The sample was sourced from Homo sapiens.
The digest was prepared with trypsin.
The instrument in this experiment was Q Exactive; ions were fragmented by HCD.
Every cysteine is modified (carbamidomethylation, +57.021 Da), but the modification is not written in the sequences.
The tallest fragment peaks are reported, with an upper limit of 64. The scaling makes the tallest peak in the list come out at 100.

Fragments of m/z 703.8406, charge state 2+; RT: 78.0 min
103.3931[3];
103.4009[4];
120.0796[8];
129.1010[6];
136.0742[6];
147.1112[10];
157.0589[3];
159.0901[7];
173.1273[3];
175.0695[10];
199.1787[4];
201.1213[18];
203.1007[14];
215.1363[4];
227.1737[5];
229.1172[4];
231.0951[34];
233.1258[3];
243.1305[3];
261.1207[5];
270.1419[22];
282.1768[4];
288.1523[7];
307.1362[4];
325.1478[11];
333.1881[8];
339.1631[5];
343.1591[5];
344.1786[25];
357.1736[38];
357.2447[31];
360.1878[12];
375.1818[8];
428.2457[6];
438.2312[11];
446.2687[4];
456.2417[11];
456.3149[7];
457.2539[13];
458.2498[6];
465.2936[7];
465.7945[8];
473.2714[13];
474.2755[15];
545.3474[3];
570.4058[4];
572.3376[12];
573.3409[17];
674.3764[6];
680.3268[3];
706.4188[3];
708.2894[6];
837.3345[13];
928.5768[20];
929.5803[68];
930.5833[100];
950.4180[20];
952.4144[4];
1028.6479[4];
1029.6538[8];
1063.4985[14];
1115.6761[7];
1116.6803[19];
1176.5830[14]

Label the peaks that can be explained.
147.1112 [y1+ +K] | 333.1881 [y2+ +W] | 708.2894 [y5+ +MED] | 837.3345 [y6+ +E] | 950.4180 [y7+ +I] | 1063.4985 [y8+ +L] | 1176.5830 [y9+ +L] | 231.0951 [b2+ +TE] | 344.1786 [b3+ +L] | 129.1010 [y1-H2O+] | 203.1007 [a2+] | 159.0901 [imm. W]

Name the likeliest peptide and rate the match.
* TELLIEMEDWK | 0.99

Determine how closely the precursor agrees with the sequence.
We calculate m/z 703.8472, so the error is -9.4 ppm.

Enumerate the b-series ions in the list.
b2 and b3.

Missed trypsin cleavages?
Missed sites: 0.

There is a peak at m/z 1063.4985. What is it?
m/z 1063.4985 represents y8+, namely the last 8 residues (LIEMEDWK), charge 1+.